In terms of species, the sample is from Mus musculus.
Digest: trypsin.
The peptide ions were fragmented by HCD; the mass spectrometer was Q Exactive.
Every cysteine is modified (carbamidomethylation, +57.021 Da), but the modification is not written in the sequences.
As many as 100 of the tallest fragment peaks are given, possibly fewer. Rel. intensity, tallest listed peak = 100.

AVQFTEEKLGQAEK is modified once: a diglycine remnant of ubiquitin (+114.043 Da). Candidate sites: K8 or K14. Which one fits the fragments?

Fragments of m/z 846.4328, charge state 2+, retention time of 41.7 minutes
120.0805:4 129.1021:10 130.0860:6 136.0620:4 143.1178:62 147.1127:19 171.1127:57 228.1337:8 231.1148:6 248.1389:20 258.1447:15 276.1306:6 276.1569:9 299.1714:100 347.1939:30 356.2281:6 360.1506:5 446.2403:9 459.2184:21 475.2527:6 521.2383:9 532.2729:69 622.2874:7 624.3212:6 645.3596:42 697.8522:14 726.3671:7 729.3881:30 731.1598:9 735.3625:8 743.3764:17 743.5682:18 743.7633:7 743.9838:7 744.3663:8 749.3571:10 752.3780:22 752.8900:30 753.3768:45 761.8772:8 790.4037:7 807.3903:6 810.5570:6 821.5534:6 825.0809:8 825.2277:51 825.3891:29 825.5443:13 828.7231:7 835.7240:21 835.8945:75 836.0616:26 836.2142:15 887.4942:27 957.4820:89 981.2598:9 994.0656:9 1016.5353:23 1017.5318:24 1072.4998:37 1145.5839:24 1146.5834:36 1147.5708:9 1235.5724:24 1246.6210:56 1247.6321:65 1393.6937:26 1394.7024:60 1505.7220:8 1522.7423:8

It is K8, and not K14, that fits y3+ at 347.1939, y5+ at 532.2729 and y6+ at 645.3596. The peptide is AVQFTEEK(+114.04)LGQAEK; the site is K8.

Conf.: 99%
What each peak is:
| m/z | ion |
|---|---|
| 120.0805 | immonium F |
| 129.1021 | y1-H2O+ |
| 130.0860 | y1-NH3+ |
| 143.1178 | a2+ |
| 147.1127 | y1+ |
| 171.1127 | b2+ |
| 258.1447 | y2-H2O+ |
| 276.1569 | y2+ |
| 299.1714 | b3+ |
| 347.1939 | y3+ |
| 446.2403 | b4+ |
| 475.2527 | y4+ |
| 532.2729 | y5+ |
| 645.3596 | y6+ |
| 752.3780 | y12-H2O++ |
| 887.4942 | y7+ |
| 1016.5353 | y8+ |
| 1017.5318 | y8+ isotope |
| 1145.5839 | y9+ |
| 1246.6210 | y10+ |
| 1247.6321 | y10+ isotope |
| 1393.6937 | y11+ |